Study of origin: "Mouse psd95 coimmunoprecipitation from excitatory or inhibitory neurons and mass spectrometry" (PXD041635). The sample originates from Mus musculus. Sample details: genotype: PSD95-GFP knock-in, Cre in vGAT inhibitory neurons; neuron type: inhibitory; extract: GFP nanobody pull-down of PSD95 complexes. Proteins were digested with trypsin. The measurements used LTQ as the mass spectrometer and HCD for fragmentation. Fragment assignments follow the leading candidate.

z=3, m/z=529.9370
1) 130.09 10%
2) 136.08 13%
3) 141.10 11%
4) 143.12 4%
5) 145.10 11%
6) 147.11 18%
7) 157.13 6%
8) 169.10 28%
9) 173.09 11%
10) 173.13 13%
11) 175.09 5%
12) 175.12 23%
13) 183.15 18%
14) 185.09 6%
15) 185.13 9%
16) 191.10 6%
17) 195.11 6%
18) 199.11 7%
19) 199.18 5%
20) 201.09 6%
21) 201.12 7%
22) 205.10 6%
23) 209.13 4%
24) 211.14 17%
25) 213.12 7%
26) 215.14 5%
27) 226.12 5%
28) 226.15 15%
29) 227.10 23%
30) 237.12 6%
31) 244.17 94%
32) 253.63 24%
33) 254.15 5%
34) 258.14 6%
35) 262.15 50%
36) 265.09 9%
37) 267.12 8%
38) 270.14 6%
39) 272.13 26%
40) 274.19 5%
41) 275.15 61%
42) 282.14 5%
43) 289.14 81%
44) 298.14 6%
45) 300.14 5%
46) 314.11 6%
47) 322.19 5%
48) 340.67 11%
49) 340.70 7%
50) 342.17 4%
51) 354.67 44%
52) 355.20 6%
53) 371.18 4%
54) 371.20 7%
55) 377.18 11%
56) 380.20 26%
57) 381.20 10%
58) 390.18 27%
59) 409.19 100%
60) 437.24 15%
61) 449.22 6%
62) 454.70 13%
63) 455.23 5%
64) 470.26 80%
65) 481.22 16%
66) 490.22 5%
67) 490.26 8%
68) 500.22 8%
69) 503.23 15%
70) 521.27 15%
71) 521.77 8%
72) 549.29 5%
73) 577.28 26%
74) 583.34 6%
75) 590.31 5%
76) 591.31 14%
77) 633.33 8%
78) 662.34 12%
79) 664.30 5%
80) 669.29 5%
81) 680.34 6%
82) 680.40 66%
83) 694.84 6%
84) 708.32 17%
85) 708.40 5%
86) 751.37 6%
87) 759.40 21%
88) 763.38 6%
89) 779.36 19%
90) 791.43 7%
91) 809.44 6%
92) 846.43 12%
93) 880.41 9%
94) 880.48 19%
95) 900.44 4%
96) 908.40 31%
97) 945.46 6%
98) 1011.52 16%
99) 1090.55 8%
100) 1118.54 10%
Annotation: 147.11: y1 | 244.17: y2 | 470.26: y4 | 583.34: y5 | 680.40: y6 | 340.70: y6++ | 809.44: y7 | 880.48: y8 | 1011.52: y9 | 590.31: y11++ | 272.13: b2 | 409.19: b3 | 205.10: b3++ | 253.63: b4++ | 577.28: b5 | 289.14: b5++ | 708.32: b6 | 354.67: b6++ | 779.36: b7 | 390.18: b7++ | 908.40: b8 | 454.70: b8++ | 503.23: b9++ | 1118.54: b10 | 130.09: y1-NH3 | 226.15: y2-H2O | 355.20: y3-H2O | 791.43: y7-H2O | 664.30: b12-NH3++ | 381.20: a3 | 549.29: a5 | 751.37: a7 | 880.41: a8 | 1090.55: a10 | 141.10: PA-CO internal | 169.10: PA internal | 173.09: AE-CO internal | 183.15: PL-CO internal | 199.11: EP-CO internal | 201.09: AE internal | 211.14: PL internal | 227.10: EP internal | 298.14: AEP internal | 300.14: PAM internal | 371.18: PAMA internal | 437.24: EPLP internal | 500.22: PAMAE internal
Matches: {"RDHPAMAEPLPEPK": 0.99}
Modifications: none
Formula: C69H110N20O21S
Monoisotopic mass: 1586.7875 Da
Intensity explained: 65%
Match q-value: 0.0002
Taxon: Mus musculus